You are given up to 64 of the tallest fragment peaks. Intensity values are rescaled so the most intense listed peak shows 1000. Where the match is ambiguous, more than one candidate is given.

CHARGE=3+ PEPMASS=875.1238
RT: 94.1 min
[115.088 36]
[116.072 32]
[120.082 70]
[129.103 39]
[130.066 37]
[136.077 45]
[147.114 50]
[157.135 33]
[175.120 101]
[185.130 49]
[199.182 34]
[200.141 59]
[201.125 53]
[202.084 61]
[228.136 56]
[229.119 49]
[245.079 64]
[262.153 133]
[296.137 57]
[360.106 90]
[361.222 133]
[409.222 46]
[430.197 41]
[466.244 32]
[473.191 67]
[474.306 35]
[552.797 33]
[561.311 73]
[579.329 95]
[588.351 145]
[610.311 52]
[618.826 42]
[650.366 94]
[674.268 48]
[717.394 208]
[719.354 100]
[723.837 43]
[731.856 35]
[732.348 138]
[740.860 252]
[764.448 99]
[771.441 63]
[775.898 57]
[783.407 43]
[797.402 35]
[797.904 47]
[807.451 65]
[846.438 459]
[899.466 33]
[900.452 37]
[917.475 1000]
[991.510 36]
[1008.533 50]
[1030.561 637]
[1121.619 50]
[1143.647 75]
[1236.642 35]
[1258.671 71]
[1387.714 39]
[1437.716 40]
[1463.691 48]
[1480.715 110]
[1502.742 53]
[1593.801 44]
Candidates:
#1 ASHLGLAR[Deamidated]SNLDEDIIAEENIVSR	75%
#2 ASHLGLARSN[Deamidated]LDEDIIAEENIVSR	25%
Protein match: Complement C3 (C3, P01024)
Position in protein: 741-764
Precursor neutral mass: 2622.350 Da
Peak identities for the first candidate: [(157.135, "int. LA-CO"), (175.120, "y1"), (185.130, "int. LA"), (200.141, "int. NL-CO"), (201.125, "int. LD-CO"), (202.084, "int. SN"), (228.136, "int. NL"), (229.119, "int. LD"), (245.079, "int. DE"), (262.153, "y2"), (296.137, "b3"), (360.106, "int. DED"), (361.222, "y3"), (409.222, "b4"), (430.197, "int. SNLD"), (466.244, "b5"), (473.191, "int. LDED"), (474.306, "y4"), (552.797, "b11-NH3++"), (561.311, "b11++"), (579.329, "b6"), (588.351, "y5"), (610.311, "b12-NH3++"), (618.826, "b12++"), (650.366, "b7"), (717.394, "y6"), (731.856, "b14-H2O++"), (732.348, "b14-NH3++"), (740.860, "b14++"), (797.402, "b15++"), (797.904, "b15++ M+1"), (807.451, "b8"), (846.438, "y7"), (899.466, "y8-H2O"), (900.452, "y8-NH3"), (917.475, "y8"), (991.510, "b10-NH3"), (1008.533, "b10"), (1030.561, "y9"), (1121.619, "b11"), (1143.647, "y10"), (1236.642, "b12"), (1258.671, "y11"), (1387.714, "y12"), (1463.691, "b14-NH3"), (1480.715, "b14"), (1502.742, "y13"), (1593.801, "b15")]

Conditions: Sample: Homo sapiens. Recorded for this sample: material: saliva; clinical group: healthy; fraction: 4. Protease for the digest: trypsin. Note that fragmentation was by HCD.